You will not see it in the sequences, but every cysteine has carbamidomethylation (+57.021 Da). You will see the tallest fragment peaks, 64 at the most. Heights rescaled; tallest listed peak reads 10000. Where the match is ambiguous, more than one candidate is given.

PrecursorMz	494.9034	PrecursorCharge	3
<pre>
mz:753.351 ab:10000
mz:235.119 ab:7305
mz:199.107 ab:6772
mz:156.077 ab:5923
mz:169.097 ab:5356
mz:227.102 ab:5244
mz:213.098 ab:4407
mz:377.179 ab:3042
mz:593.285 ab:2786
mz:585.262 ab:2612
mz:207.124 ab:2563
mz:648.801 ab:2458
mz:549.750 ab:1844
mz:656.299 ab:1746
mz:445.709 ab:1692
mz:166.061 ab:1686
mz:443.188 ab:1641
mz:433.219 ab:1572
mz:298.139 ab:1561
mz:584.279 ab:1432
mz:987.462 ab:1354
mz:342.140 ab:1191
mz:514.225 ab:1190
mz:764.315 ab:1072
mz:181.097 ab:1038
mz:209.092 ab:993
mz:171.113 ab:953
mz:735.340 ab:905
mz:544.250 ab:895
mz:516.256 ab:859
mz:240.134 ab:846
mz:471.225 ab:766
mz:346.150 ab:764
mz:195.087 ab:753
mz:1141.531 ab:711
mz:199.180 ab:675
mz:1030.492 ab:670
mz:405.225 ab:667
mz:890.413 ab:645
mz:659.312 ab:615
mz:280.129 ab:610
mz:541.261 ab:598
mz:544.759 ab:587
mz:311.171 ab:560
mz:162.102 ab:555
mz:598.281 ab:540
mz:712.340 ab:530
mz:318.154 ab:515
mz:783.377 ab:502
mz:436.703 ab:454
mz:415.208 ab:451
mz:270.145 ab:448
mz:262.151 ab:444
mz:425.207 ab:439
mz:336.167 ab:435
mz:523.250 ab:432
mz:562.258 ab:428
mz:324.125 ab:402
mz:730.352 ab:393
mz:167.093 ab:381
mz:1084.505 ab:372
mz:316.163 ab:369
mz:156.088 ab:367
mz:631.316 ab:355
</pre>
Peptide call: APEPTPHPAAATEGH (99%)
PTMs: none | Monoisotopic mass: 1481.6899 Da | Error: -1.0 ppm | From protein: Uncharacterized protein (SPO0644, Q5LVQ6) | Protein positions: 127-141 | Species: Ruegeria pomeroyi | Observed mass: 1481.688 Da | Residues whose order the peaks leave open: none
Labelled peaks: 156.077 (y1), 213.098 (y2), 342.140 (y3), 443.188 (y4), 514.225 (y5), 585.262 (y6), 656.299 (y7), 753.351 (y8), 377.179 (y8^2), 890.413 (y9), 445.709 (y9^2), 987.462 (y10), 544.759 (y11^2), 471.225 (y14^3), 169.097 (b2), 298.139 (b3), 730.352 (b7), 195.087 (y2-H2O), 735.340 (y8-H2O), 436.703 (y9-H2O^2), 584.279 (y12-H2O^2), 648.801 (y13-H2O^2), 280.129 (b3-H2O), 712.340 (b7-H2O), 270.145 (a3), 171.113 (internal-PT-CO), 181.097 (internal-PT-H2O), 199.107 (internal-PT), 207.124 (internal-PH-CO), 209.092 (internal-PE-H2O), 227.102 (internal-PE), 235.119 (internal-PH), 240.134 (internal-PAA), 311.171 (internal-PAAA), 318.154 (internal-TPH-H2O), 336.167 (internal-TPH), 433.219 (internal-PTPH), 541.261 (internal-PAAATE), 659.312 (internal-PEPTPH)

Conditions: The study covers Alteromonas macleodii and Ruegeria pomeroyi DSS-3. Sample conditions: strain: DSS-3; material: cells; medium: acetate. Protein cleavage by trypsin. Instrument for these spectra: Orbitrap Fusion.